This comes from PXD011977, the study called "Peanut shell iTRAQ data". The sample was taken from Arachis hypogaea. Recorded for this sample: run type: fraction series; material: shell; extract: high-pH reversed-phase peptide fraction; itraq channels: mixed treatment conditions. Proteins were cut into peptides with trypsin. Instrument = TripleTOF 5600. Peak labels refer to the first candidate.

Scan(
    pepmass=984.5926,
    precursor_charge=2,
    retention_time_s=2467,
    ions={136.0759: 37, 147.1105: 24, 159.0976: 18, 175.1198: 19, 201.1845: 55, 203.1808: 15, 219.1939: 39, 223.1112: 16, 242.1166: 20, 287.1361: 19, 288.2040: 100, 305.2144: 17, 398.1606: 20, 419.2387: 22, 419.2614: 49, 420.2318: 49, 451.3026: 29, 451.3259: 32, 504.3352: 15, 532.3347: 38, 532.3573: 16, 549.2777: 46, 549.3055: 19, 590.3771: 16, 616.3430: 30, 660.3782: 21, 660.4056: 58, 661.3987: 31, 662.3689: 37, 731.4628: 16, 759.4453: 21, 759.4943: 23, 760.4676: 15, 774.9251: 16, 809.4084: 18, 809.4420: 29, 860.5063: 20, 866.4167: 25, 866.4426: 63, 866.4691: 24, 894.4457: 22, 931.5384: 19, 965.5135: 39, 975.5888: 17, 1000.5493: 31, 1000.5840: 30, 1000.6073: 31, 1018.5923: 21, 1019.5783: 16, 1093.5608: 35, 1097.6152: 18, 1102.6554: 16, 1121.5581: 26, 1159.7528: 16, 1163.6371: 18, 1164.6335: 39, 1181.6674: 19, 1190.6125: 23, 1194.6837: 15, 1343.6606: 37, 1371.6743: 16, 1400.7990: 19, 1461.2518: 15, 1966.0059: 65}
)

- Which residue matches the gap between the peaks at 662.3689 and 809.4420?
  The spacing comes out at 147.0731. That corresponds to phenylalanine (F), residue mass 147.0684.

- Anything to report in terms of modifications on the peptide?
  Yes, it has an iTRAQ 8-plex tag on the N-terminus and an iTRAQ 8-plex tag on K12.

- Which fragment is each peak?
  y1 = 451.3259, y8 = 1159.7528, b1 = 420.2318, b2 = 549.2777, b3 = 662.3689, b4 = 809.4420, b5 = 866.4691, b8 = 1190.6125, p-H2O++ = 975.5888, tag ion = 305.2144

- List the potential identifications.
  (+304.21)-DEIFGPVQTILK(+304.21)
Certainty: 99%

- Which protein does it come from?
  aldehyde dehydrogenase (NAD(+)) (Ahy_A05g022516, A0A445D0R5), residues 439 to 450.

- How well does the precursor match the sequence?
  The mass error is +7.8 ppm, as the calculated m/z is 984.5849.

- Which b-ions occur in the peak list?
  b1, b2, b3, b4, b5 and b8.

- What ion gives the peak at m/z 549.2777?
  Identity of m/z 549.2777: b2 - the first 2 residues (DE), charge 1+.